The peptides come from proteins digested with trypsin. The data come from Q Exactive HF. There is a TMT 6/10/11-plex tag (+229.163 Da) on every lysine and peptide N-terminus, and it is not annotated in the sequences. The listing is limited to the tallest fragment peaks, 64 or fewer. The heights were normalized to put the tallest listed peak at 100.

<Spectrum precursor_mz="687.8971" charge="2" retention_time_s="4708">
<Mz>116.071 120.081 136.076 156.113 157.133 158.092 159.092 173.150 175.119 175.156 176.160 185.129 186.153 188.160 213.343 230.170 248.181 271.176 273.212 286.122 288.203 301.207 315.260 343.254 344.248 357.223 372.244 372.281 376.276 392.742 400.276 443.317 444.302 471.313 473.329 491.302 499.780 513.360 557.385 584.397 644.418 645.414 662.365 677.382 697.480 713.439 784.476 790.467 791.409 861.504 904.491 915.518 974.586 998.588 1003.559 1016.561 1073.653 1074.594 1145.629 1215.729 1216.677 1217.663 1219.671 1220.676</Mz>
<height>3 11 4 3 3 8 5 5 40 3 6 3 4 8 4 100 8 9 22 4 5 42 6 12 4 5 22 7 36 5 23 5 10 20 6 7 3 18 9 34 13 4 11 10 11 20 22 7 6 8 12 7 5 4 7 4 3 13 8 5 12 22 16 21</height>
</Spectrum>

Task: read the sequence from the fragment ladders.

Precursor m/z 687.8971, charge 2+, neutral mass 1373.780 Da.

y ions, from the C-terminus, starting at water plus a proton (19.018):
y1 175.119: +156.101 = R
y2 288.203: +113.084 = L/I
y ion 662.365: +374.162 = a stretch that the mass alone does not identify
y ion 791.409: +129.044 = E
y ion 904.491: +113.082 = L/I
y ion 1003.559: +99.068 = V
y ion 1074.594: +71.035 = A
Subtracting the last y ion from MH+: 300.19 = A with the terminal +229.16

b series | from N-terminus | start H+ (1.007):
b1 301.207: +300.200 = A with the terminal +229.16
b2 372.244: +71.037 = A
b3 471.313: +99.069 = V
b4 584.397: +113.084 = L/I
b5 713.439: +129.042 = E
b6 784.476: +71.037 = A
b7 915.518: +131.042 = M
b8 1016.561: +101.043 = T
Interval from the last b ion to the full peptide (MH+ less H2O): 340.22 = a stretch that the mass alone does not identify

Between the cleavages of b 1016.561 and y 288.203, by the precursor mass: 71.03 = A

AAVLEAMTALR is the matched peptide, and its calculated mass is 1373.790 Da. The ladders do not distinguish L from I.

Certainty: secure
Identified fragments: 230.170 is intact tag; 301.207 is b1+; 175.119 is y1+; 584.397 is b4+; 273.212 is a1+; 784.476 is b6+; 372.244 is b2+; 471.313 is b3+; 713.439 is b5+; 1074.594 is y10+; 904.491 is y8+; 662.365 is y6+; 271.176 is y2-NH3+; 158.092 is y1-NH3+; 1003.559 is y9+; 915.518 is b7+; 791.409 is y7+; 288.203 is y2+; 443.317 is a3+; 344.248 is a2+; 1016.561 is b8+; 185.129 is internal-AL; 157.133 is internal-AL-CO